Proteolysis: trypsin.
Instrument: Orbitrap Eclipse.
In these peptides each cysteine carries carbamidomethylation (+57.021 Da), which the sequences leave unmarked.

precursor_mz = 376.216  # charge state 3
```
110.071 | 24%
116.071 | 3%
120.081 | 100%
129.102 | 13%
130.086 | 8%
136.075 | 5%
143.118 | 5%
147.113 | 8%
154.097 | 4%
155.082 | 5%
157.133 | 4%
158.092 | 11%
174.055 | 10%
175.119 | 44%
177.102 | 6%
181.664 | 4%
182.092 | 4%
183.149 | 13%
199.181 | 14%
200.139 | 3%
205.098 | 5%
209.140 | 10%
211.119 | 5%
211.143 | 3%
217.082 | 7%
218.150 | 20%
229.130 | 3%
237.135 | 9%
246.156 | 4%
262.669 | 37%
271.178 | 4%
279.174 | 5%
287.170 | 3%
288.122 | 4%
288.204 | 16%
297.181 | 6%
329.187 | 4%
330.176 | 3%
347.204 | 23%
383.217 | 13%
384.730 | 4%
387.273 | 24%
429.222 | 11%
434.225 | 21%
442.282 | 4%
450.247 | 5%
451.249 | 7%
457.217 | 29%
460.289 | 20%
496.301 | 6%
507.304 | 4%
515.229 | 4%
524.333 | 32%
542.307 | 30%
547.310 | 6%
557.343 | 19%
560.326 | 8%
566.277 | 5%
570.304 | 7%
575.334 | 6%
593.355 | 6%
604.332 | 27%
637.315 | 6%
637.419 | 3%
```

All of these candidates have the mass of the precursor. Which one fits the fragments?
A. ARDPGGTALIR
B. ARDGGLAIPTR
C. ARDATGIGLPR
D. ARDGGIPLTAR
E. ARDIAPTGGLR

It is D, ARDGGIPLTAR. Matching the b and y ions to the spectrum gives 3 for A, 6 for B, 3 for C, 9 for D and 3 for E.

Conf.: near certain
Fragment annotation: y1-NH3 (158.092) | y1 (175.119) | b2-NH3 (211.119) | y2-NH3 (229.130) | y2 (246.156) | y5^2+ (279.174) | y3-NH3 (330.176) | y3 (347.204) | a5 (429.222) | y4-H2O (442.282) | y9^2+ (450.247) | b5 (457.217) | y4 (460.289) | a6 (542.307) | y5 (557.343) | b6 (570.304)